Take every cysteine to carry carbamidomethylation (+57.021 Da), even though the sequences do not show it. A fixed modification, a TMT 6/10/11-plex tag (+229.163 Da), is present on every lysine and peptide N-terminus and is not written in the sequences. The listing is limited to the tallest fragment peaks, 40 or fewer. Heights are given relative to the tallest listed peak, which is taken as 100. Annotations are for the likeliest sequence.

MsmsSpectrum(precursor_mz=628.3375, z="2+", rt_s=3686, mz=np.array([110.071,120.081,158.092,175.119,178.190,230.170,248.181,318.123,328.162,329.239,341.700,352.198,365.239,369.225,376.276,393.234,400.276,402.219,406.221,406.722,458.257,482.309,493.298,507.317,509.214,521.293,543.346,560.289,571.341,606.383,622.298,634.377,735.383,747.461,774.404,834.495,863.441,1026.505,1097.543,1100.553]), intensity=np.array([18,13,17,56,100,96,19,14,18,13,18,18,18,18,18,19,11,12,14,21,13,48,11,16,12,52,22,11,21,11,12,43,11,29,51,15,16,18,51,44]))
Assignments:
mz,ion
175.119,y1 +R
509.214,y4 +SSC
622.298,y5 +L
735.383,y6 +I
863.441,y7 +Q
393.234,b1 +Y
521.293,b2 +Q
634.377,b3 +I
747.461,b4 +L
834.495,b5 +S
158.092,y1-NH3
318.123,y2-NH3
365.239,a1
493.298,a2
606.383,a3
230.170,whole tag
What it could be: {"YQILSSCR": "99%"}
PTMs: only the fixed ones; Monoisotopic mass: 1254.6593 Da; Error: +0.9 ppm; Bonds covered: 6 of 7; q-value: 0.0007; Protein match: Carnitine O-acetyltransferase (CRAT, P43155); Protein's organism: Homo sapiens; Termini: one end was not made by the enzyme

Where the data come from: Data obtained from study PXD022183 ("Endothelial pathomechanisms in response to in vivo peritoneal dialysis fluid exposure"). The origin of the sample is Homo sapiens. Proteolytic enzyme: trypsin. The peptide ions were fragmented by HCD; the mass spectrometer was Q Exactive.